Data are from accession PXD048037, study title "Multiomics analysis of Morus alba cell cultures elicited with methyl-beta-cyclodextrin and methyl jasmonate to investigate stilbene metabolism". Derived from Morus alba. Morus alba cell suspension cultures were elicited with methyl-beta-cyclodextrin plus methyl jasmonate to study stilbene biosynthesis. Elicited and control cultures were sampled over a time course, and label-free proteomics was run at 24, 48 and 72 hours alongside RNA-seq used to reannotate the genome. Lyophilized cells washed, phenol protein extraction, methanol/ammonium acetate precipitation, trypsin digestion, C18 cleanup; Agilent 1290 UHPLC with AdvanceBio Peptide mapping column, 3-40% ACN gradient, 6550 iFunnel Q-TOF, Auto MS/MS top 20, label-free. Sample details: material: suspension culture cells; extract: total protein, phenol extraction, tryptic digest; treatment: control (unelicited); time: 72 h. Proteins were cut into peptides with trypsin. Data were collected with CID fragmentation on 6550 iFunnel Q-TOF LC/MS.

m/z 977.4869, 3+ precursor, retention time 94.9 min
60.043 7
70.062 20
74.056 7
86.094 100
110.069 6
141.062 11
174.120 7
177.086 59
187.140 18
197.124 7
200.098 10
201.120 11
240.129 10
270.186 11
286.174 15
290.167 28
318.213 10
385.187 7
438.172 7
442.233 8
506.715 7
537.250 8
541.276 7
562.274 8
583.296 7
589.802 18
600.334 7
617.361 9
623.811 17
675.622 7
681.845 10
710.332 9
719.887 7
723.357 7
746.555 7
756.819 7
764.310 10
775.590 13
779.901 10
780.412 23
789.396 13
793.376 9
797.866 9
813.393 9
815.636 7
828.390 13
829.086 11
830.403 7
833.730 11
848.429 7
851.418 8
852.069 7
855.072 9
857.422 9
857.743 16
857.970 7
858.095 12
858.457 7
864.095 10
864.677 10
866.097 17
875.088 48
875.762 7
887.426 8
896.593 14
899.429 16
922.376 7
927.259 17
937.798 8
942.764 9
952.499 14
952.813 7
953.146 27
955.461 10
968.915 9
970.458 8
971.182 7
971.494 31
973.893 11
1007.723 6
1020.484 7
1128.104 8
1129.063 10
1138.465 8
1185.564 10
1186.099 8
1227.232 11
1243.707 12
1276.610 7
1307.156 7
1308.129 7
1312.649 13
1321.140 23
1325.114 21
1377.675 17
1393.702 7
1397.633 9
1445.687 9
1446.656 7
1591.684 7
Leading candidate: LSSATTDLEKAEAQIGVDMHSALNSALTG - probable, 90%
PTMs: none
Molecular formula: C122H204N34O47S
Intensity explained: 33%
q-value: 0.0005
Protein: ATP synthase subunit delta', mitochondrial (L484_008025, W9QU14)
Protein positions: 174-202
Measured neutral mass: 2929.439 Da
What each peak is: y2+ (177.086), y3+ (290.167), y6+ (562.274), y23++ (1185.564), b2+ (201.120), b8+ (789.396), b12++ (623.811), b14+ (1445.687), b14++ (723.357), b15++ (779.901), b26++ (1321.140), b27++ (1377.675), y10-H2O+ (952.499), b5-H2O+ (442.233), b25-H2O++ (1276.610), b26-NH3++ (1312.649), p-H2O+++ (971.494), int. ALT (286.174), immonium L/I (86.094), immonium H (110.069)